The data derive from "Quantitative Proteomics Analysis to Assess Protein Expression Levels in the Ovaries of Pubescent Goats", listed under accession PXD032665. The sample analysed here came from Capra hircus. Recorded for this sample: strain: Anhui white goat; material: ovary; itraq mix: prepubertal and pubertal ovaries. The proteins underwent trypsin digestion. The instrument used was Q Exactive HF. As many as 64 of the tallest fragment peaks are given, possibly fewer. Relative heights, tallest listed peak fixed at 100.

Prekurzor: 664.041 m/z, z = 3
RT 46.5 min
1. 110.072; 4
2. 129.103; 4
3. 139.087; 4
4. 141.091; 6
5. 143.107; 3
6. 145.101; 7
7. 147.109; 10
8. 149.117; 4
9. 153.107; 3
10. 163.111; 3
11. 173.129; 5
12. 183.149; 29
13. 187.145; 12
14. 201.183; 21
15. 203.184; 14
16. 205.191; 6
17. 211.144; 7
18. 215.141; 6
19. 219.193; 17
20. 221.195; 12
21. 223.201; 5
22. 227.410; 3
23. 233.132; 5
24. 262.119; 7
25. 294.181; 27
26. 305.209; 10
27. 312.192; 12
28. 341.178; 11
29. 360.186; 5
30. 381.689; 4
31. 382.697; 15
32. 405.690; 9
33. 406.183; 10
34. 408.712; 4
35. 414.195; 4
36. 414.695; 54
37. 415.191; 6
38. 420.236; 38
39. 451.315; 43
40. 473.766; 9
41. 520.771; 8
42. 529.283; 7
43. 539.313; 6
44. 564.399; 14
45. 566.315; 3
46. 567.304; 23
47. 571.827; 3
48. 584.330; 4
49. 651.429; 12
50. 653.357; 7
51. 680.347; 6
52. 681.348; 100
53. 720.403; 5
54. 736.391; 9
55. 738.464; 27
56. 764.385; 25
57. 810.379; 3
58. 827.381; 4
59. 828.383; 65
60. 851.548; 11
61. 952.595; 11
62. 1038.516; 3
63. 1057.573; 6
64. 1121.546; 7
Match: [iTRAQ8plex]-DFNM[Oxidation]PLTISSLK[iTRAQ8plex]
Estimated confidence: very high, 99%
Mods: an iTRAQ 8-plex tag on the N-terminus, oxidation on M4 and an iTRAQ 8-plex tag on K12
Calculated mass: 1989.1066 Da
Intensity explained: 59%
Bonds covered: 10 of 11
Organism: Capra hircus
Precursor neutral mass: 1989.101 Da
Order taken from the database: P5-L6
Annotated peaks: b3 = 681.348; b4 = 828.383; y1 = 451.315; b1 = 420.236; PL-CO internal = 183.149; y4 = 738.464; PLT-H2O internal = 294.181; b4-CH4SO = 764.385; b2 = 567.304; y2 = 564.399; PLT internal = 312.192; y3 = 651.429; y6 = 952.595; y5 = 851.548; whole tag = 305.209; PL internal = 211.144; b7-H2O = 1121.546; FN internal = 262.119; a3 = 653.357; a2 = 539.313; b6 = 1038.516; b4-H2O = 810.379